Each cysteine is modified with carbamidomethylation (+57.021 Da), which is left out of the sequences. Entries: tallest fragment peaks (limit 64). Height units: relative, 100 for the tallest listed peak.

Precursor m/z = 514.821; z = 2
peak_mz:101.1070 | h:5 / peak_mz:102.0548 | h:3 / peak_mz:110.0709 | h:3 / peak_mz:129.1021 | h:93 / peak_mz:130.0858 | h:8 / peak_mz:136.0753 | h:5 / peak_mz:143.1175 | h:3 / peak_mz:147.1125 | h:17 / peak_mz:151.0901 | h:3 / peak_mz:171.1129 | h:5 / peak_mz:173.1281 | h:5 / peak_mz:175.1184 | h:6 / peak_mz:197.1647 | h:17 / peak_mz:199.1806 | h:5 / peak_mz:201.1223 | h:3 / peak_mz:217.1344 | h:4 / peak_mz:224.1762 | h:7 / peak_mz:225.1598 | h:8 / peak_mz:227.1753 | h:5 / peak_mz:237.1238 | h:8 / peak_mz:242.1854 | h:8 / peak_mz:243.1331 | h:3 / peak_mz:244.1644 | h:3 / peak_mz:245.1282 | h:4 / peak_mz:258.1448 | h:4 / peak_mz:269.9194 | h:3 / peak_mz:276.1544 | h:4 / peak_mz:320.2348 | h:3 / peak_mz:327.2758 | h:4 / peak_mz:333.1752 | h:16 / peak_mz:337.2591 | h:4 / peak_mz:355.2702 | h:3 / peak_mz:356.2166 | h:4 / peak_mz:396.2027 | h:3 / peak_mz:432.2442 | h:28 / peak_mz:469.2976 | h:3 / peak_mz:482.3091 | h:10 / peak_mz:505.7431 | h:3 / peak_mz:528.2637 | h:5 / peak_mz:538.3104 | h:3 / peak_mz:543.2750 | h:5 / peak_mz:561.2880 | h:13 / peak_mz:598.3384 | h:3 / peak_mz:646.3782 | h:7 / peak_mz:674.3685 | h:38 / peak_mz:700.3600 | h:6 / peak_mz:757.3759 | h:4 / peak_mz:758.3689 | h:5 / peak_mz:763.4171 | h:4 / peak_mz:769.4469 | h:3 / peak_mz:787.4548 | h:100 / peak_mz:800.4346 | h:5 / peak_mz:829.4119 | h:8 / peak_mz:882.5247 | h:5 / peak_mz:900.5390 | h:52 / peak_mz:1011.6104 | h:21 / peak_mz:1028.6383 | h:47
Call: KLILEVGEK, probability 0.99
Elemental formula: C47H85N11O14
Explained intensity: 76%
Cleavages seen: 8 of 8
Order not fixed by the main ion series: none
Marked peaks: 787.4548 (y7) | 129.1021 (y1-H2O) | 900.5390 (y8) | 1028.6383 (p) | 674.3685 (y6) | 432.2442 (y4) | 147.1125 (y1) | 333.1752 (y3) | 561.2880 (y5) | 130.0858 (y1-NH3) | 225.1598 (b2-NH3) | 242.1854 (b2) | 224.1762 (b2-H2O) | 882.5247 (b8) | 227.1753 (int LI) | 199.1806 (int LI-CO) | 101.1070 (a1) | 543.2750 (y5-H2O) | 356.2166 (int ILE) | 337.2591 (b3-H2O) | 258.1448 (y2-H2O) | 327.2758 (a3) | 276.1544 (y2) | 102.0548 (Imm-E) | 469.2976 (int LILE) | 355.2702 (b3) | 769.4469 (y7-H2O) | 243.1331 (int LE)

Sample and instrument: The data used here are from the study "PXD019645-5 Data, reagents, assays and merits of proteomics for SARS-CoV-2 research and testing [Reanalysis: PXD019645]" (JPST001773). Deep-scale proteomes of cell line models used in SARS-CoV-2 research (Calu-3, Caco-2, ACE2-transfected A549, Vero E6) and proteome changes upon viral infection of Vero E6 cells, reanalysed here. Protein cleavage by trypsin. The instrument was Orbitrap Fusion Lumos.